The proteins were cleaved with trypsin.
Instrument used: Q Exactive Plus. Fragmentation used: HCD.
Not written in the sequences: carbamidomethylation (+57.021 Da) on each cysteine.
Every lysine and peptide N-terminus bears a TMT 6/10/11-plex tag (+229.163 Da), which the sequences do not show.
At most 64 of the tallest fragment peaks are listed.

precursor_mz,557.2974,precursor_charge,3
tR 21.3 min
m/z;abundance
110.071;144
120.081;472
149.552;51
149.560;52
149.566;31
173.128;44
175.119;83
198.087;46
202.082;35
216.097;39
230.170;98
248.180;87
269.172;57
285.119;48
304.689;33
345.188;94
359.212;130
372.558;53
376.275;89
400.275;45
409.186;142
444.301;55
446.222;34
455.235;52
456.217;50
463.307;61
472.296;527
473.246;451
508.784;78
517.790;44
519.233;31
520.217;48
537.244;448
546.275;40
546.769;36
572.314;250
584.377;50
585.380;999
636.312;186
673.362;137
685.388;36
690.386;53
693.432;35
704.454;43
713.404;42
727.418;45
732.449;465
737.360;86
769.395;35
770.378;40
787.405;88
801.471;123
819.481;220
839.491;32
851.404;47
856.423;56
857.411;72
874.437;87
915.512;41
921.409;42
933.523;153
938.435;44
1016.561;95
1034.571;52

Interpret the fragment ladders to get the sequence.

With m/z 557.2974 and charge 3+, the precursor has a neutral mass of 1668.870 Da.

y series | from C-terminus | start H2O + H+ (19.018):
y1 175.119: +156.101 = R
y3 409.186: +234.067 = a gap consistent with M(+15.99) + S
y4 537.244: +128.058 = Q
y5 636.312: +99.068 = V
y6 737.360: +101.048 = T
y7 851.404: +114.044 = N
y8 938.435: +87.031 = S
MH+ exceeds the last y ion by 731.44, corresponding to a stretch that the mass alone does not identify

The b series goes from the N-terminus, and its starting value is a proton (1.007):
b1 359.212: +358.205 = E with the terminal +229.16
b2 472.296: +113.084 = L/I
b3 585.380: +113.084 = L/I
b4 732.449: +147.069 = F
b5 819.481: +87.032 = S
b6 933.523: +114.042 = N
b7 1034.571: +101.048 = T

Combined: ELLFSNTVQ{234.067}R. These steps give only the mass of each gap. Mass does not tell L from I, so L stands for either.

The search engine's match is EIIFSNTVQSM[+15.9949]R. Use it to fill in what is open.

Gap 234.067 -> SM[+15.9949] (234.067)
Peptide mass: 1668.871 Da (calculated).

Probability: 99%
Annotation: 175.119 (y1+), 409.186 (y3+), 537.244 (y4+), 636.312 (y5+), 737.360 (y6+), 851.404 (y7+), 938.435 (y8+), 359.212 (b1+), 472.296 (b2+), 585.380 (b3+), 732.449 (b4+), 819.481 (b5+), 933.523 (b6+), 1034.571 (b7+), 345.188 (y3-CH4SO+), 473.246 (y4-CH4SO+), 519.233 (y4-H2O+), 520.217 (y4-NH3+), 572.314 (y5-CH4SO+), 673.362 (y6-CH4SO+), 787.405 (y7-CH4SO+), 874.437 (y8-CH4SO+), 921.409 (y8-NH3+), 801.471 (b5-H2O+), 915.512 (b6-H2O+), 1016.561 (b7-H2O+), 444.301 (a2+), 704.454 (a4+), 198.087 (int. NT-H2O), 202.082 (int. SN), 216.097 (int. NT), 120.081 (imm. F), 230.170 (intact tag)